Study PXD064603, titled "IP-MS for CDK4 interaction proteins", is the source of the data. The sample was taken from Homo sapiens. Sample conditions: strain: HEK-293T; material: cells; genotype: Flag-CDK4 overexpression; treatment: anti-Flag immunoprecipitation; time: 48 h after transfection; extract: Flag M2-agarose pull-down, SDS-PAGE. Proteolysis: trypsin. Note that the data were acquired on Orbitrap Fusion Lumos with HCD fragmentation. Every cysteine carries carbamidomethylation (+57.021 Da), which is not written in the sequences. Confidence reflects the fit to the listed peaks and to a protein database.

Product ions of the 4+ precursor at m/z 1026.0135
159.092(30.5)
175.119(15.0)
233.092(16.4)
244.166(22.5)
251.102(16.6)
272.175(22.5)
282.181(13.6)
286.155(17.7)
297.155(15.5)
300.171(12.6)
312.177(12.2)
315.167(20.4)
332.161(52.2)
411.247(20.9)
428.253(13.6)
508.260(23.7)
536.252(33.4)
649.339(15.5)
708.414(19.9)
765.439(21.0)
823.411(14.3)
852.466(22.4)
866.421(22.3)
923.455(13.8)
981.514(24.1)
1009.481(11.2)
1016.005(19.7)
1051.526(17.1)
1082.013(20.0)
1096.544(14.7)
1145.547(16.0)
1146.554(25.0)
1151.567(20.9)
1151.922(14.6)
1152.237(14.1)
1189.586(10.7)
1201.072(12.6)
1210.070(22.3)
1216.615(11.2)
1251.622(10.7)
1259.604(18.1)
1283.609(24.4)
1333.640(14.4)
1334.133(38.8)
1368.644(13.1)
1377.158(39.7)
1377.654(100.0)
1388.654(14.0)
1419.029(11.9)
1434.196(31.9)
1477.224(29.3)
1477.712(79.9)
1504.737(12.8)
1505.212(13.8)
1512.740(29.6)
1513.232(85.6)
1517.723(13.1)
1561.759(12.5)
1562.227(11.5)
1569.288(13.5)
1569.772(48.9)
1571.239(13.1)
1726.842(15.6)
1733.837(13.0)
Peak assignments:
y1: 175.119
y2: 312.177
y3: 411.247
y6: 708.414
y7: 765.439
y8: 852.466
y9: 981.514
y10: 1096.544
y11: 1259.604
y12: 1388.654
y15++: 866.421
y17++: 1016.005
y19++: 1145.547
y20++: 1210.070
y21++: 1283.609
y22++: 1334.133
y23++: 1377.654
y24++: 1434.196
y25++: 1477.712
y26++: 1513.232
y27++: 1569.772
y31++: 1726.842
y31+++: 1151.567
b2: 251.102
b4: 536.252
b5: 649.339
y20-H2O++: 1201.072
y23-H2O++: 1368.644
y26-NH3++: 1504.737
b2-H2O: 233.092
b3-H2O: 332.161
a4: 508.260
internal WI-CO: 272.175
internal VW: 286.155
internal WI: 300.171
internal IGGS: 315.167
imm(W): 159.092
Proposed sequence: YSVWIGGSILASLSTFQ[+0.9840]QMWISKQEYDESGPSIVHR 60%; YSVWIGGSILASLSTFQQMWISKQ[+0.9840]EYDESGPSIVHR 15%; YSVWIGGSILASLSTFQQ[+0.9840]MWISKQEYDESGPSIVHR 10%
The doubt is over which residue is modified.
Precursor neutral mass: 4100.025 Da